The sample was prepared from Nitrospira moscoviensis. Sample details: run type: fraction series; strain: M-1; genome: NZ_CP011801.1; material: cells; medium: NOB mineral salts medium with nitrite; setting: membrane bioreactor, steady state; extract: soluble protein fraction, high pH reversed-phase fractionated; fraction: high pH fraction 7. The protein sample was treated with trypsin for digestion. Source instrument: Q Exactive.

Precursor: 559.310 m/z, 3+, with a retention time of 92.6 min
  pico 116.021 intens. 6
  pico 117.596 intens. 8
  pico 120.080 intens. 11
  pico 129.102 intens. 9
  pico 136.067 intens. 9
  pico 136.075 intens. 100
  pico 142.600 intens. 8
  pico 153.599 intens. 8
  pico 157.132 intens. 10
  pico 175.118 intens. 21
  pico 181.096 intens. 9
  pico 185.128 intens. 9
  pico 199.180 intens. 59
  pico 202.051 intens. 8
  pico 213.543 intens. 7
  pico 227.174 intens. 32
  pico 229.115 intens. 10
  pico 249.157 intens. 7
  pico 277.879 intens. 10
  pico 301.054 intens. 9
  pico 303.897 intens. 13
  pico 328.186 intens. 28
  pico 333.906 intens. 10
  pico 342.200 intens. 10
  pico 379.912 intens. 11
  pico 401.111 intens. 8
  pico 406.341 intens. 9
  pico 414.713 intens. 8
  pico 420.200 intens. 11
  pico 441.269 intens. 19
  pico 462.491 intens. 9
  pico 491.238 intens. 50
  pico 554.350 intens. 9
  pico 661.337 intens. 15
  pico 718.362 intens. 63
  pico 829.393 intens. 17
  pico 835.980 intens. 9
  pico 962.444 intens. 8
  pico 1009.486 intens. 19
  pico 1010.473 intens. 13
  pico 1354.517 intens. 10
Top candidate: LIVDLIYQGGIANMR
Certainty: 99%
Mods: none
Formula: C75H126N20O21S
Source protein: Ketol-acid reductoisomerase (NADP(+)) (ilvC, A0A0K2G8M2)
Neutral mass: 1674.908 Da
Order not fixed by the main ion series: V3-D4, Y7-Q8, G10-I11, N13-M14
Annotated peaks:
mz,ion
136.075,Imm-Y
718.362,y7
199.180,a2
491.238,y4
227.174,b2
328.186,internal IVD
175.118,y1
441.269,b4
1009.486,y9
829.393,y8-NH3
661.337,y6
420.200,y3
342.200,internal DLI
157.132,internal IA-CO
229.115,internal DL
185.128,internal IA
554.350,b5